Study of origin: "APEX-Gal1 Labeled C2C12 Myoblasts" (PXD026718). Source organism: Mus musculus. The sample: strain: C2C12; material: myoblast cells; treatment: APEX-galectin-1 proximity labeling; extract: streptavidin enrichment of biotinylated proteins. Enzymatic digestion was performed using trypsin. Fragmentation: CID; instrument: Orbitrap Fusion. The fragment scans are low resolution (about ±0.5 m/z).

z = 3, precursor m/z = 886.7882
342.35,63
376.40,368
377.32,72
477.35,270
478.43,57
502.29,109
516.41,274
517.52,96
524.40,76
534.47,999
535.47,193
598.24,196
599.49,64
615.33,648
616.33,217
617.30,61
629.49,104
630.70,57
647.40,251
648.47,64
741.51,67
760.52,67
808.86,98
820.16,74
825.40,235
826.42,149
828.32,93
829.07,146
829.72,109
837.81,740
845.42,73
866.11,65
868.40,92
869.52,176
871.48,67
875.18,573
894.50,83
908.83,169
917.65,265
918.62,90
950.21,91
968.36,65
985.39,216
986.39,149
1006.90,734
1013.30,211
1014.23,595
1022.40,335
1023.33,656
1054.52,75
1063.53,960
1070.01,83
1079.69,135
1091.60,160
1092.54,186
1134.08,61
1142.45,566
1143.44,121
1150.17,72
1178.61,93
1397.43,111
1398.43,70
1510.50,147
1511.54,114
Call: NNLC(cam)LPIC(cam)PPNIESM(ox)EILGTK(tmt)
Match confidence: 75%
Alternatives: NNLC(cam)LPIC(cam)P(ox)PNIESMEILGTK(tmt) [10%]; NNLC(cam)LPIC(cam)PP(ox)NIESMEILGTK(tmt) [10%]
Species: Mus musculus
Annotated peaks, taking the likeliest candidate: 534.47 = y3, 837.81 = y13++, 1006.90 = b17++, 615.33 = b5, 1142.45 = b20++, 376.40 = y1, 1022.40 = y16++, 516.41 = y3-H2O, 477.35 = y2, 917.65 = y14++, 647.40 = y4 or b11++, 825.40 = b7, 616.33 = b5 isotope, 985.39 = b8, 598.24 = b5-NH3, 535.47 = y3 isotope, 1091.60 = b19++, 986.39 = b8 isotope, 826.42 = b7 isotope, 502.29 = b4, 629.49 = y4-H2O, 517.52 = y3-H2O isotope, 950.21 = b16++, 377.32 = y1 isotope, 1150.17 = y18-H2O++, 760.52 = y5, 871.48 = y6-H2O, 968.36 = b8-NH3, 342.35 = b3, 478.43 = y2 isotope